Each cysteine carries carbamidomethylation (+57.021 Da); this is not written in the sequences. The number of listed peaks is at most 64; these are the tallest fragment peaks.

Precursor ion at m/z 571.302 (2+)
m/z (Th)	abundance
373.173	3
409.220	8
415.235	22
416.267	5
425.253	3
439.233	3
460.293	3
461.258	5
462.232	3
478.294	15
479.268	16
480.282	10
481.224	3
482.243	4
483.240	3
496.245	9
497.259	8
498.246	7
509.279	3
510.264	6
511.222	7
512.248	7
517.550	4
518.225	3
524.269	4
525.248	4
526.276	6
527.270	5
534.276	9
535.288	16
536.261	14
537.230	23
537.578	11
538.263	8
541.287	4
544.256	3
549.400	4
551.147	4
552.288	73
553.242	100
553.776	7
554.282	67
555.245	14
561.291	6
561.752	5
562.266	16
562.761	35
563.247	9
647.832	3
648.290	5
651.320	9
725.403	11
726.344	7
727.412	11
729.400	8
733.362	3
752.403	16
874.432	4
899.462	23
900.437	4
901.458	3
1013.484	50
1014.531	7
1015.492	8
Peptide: KNFTLEFSR, probability 0.99
Chemical formula: C52H80N14O15
Theoretical neutral mass: 1140.5928 Da
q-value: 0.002
Residues the ladder does not order: F7-R9
Fragment assignments: b(3)-NH3 373.173 | y(3) 409.220 | y(8)-H2O^2 498.246 | y(4) 538.263 | y(5) 651.320 | b(6) 733.362 | y(6) 752.403 | y(7) 899.462 | y(8) 1013.484

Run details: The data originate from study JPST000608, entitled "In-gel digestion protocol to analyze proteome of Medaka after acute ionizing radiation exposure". Proteolysis: trypsin.